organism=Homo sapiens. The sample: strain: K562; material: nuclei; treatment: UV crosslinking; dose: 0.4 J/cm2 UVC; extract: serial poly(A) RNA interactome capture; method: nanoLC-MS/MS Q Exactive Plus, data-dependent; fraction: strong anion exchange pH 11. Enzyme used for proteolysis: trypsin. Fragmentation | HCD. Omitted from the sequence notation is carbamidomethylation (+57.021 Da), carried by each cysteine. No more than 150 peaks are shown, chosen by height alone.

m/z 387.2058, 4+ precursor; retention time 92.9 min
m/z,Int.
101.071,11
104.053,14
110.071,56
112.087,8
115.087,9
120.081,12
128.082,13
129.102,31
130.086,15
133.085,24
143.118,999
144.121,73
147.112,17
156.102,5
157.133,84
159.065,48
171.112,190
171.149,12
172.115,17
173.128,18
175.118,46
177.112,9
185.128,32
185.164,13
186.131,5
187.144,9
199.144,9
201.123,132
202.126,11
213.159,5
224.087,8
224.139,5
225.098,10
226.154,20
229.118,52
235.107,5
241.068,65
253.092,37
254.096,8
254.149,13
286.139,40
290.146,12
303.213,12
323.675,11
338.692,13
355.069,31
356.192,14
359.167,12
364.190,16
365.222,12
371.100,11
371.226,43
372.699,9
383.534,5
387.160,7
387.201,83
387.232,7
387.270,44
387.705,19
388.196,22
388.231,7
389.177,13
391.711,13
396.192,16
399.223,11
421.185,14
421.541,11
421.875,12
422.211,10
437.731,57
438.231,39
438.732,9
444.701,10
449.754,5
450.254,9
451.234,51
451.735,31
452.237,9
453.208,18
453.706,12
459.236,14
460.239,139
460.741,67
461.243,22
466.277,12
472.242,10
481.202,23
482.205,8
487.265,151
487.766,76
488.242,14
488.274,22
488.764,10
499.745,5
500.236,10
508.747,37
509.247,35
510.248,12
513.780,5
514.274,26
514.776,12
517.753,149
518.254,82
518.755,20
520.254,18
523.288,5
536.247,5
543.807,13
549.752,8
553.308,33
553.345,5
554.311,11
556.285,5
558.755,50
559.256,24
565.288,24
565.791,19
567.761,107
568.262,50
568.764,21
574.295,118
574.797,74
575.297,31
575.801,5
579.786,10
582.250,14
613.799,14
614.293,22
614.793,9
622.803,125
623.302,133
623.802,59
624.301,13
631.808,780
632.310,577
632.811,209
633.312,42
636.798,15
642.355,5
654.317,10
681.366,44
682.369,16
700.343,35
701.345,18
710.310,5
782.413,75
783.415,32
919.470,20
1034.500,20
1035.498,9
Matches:
* IGIDIDHTQSYRK 0.99
Modified residues: none | Molecular formula: C67H108N20O22 | Error: -0.4 ppm | Intensity explained: 73% | Cleavages seen: 11 of 12 | Source protein: Msx2-interacting protein (SPEN, Q96T58) | Species: Homo sapiens | Neutral mass: 1544.794 Da | Stretches of unproven order: I1-G2
Fragment assignments: 101.071 [imm. Q], 110.071 [imm. H], 112.087 [imm. R-NH3], 129.102 [y1-H2O], 130.086 [y1-NH3], 143.118 [a2], 144.121 [a2 M+1], 147.112 [y1], 171.112 [b2], 172.115 [b2 M+1], 201.123 [ID-CO internal], 202.126 [ID-CO internal M+1], 225.098 [DH-CO internal], 229.118 [ID internal], 253.092 [DH internal], 254.096 [DH internal M+1], 286.139 [GID internal], 303.213 [y2], 371.226 [a4], 391.711 [y6++], 399.223 [b4], 421.541 [y10+++], 421.875 [y10+++ M+1], 422.211 [y10+++ M+2], 451.234 [y7-H2O++], 451.735 [y7-H2O++ M+1], 452.237 [y7-H2O++ M+2], 459.236 [y11+++], 460.239 [y7++], 460.741 [y7++ M+1], 461.243 [y7++ M+2], 466.277 [y3], 481.202 [DIDH internal], 482.205 [DIDH internal M+1], 488.242 [b9-H2O++], 508.747 [y8-H2O++], 509.247 [y8-H2O++ M+1], 517.753 [y8++], 518.254 [y8++ M+1], 518.755 [y8++ M+2], 553.308 [y4], 554.311 [y4 M+1], 565.288 [y9-H2O++], 565.791 [y9-H2O++ M+1], 574.295 [y9++], 574.797 [y9++ M+1], 575.297 [y9++ M+2], 575.801 [y9++ M+3], 622.803 [y10-H2O++], 623.302 [y10-H2O++ M+1], 623.802 [y10-H2O++ M+2], 624.301 [y10-H2O++ M+3], 631.808 [y10++], 632.310 [y10++ M+1], 632.811 [y10++ M+2], 633.312 [y10++ M+3], 681.366 [y5], 682.369 [y5 M+1], 782.413 [y6], 783.415 [y6 M+1], 919.470 [y7], 1034.500 [y8], 1035.498 [y8 M+1]